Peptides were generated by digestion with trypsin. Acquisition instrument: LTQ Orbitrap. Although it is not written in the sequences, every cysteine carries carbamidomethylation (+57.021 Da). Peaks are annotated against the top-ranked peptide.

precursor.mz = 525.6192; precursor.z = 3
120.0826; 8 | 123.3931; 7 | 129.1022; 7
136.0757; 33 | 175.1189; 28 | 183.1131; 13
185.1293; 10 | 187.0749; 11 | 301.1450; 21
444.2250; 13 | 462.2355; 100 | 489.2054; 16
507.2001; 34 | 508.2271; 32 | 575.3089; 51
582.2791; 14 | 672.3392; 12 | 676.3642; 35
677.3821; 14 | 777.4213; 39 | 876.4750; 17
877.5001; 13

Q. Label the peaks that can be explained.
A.
mz,ion
175.1189,y1+ +R
462.2355,y4+ +GTE
575.3089,y5+ +L
676.3642,y6+ +T
777.4213,y7+ +T
876.4750,y8+ +V
187.0749,b2+ +GE
444.2250,y4-H2O+
582.2791,b6-H2O+
185.1293,internal AL

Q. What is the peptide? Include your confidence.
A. GETQALVVTTLGTER
Conf.: confident, 99%